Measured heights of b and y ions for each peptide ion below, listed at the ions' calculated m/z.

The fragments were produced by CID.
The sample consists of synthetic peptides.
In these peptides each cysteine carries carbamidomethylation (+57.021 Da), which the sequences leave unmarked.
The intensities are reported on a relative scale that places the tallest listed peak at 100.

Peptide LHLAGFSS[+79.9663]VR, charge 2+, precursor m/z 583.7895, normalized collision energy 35
(992.460,4)[b9] (916.429,93)[y8]
(893.392,6)[b8] (803.345,63)[y7]
(732.308,41)[y6] (726.393,9)[b7]
(675.286,10)[y5] (639.361,24)[b6]
(528.218,87)[y4] (527.247,78)[y9^2+]
(496.734,6)[b9^2+] (492.293,25)[b5]
(458.718,5)[y8^2+] (441.186,11)[y3]
(435.271,35)[b4] (402.176,2)[y7^2+]
(366.657,2)[y6^2+] (364.234,78)[b3]
(338.147,3)[y5^2+] (320.184,1)[b6^2+]
(274.187,20)[y2] (251.150,100)[b2]
(175.119,6)[y1]

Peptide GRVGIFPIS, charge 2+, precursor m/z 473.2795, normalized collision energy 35
(840.509,5)[b8] (732.429,1)[y7]
(630.372,26)[b6] (483.304,13)[b5]
(463.255,13)[y4] (444.769,1)[y8^2+]
(420.758,100)[b8^2+] (364.216,28)[b7^2+]
(316.187,20)[y3]

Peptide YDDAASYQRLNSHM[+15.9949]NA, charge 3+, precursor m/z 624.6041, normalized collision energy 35
(854.871,29)[y15^2+] (802.351,1)[y7]
(797.357,100)[y14^2+] (761.339,2)[b13^2+]
(739.844,26)[y13^2+] (704.325,33)[y12^2+]
(689.267,1)[y6] (668.807,49)[y11^2+]
(592.273,4)[b10^2+] (575.224,2)[y5]
(543.759,5)[y9^2+] (536.199,7)[b5]
(535.731,2)[b9^2+] (488.192,1)[y4]
(479.730,2)[y8^2+] (465.162,4)[b4]
(394.124,9)[b3] (351.133,1)[y3]
(279.098,10)[b2]

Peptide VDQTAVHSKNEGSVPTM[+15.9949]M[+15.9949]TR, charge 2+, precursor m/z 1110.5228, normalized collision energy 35
(1606.731,25)[y14] (1469.672,25)[y13]
(1452.708,100)[b14] (1254.545,38)[y11]
(1209.586,38)[b11] (1060.989,25)[y19^2+]
(1011.460,38)[y9] (1003.475,75)[y18^2+]
(966.500,25)[b9] (954.438,12)[y8]
(939.446,12)[y17^2+] (838.405,25)[b8]
(803.869,12)[y14^2+] (768.338,75)[y6]
(751.373,25)[b7]

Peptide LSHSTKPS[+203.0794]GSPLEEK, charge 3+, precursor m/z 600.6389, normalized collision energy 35
(800.397,100)[y13^2+] (762.881,3)[b13^2+]
(731.867,5)[y12^2+] (688.351,1)[y11^2+]
(654.357,1)[b6] (573.780,2)[y9^2+]
(521.264,2)[b8^2+] (518.282,1)[y4]
(276.155,3)[y2]

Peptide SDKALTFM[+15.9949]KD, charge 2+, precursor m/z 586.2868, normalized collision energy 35
(1038.529,3)[b9] (969.507,3)[y8]
(910.434,29)[b8] (841.412,50)[y7]
(770.375,47)[y6] (763.398,14)[b7]
(657.291,63)[y5] (616.330,20)[b6]
(556.244,41)[y4] (519.768,56)[b9^2+]
(515.282,54)[b5] (485.257,100)[y8^2+]
(455.721,3)[b8^2+] (421.210,4)[y7^2+]
(409.175,14)[y3] (402.198,26)[b4]
(385.691,6)[y6^2+] (331.161,11)[b3]
(329.149,3)[y5^2+] (308.669,1)[b6^2+]
(262.140,13)[y2] (203.066,1)[b2]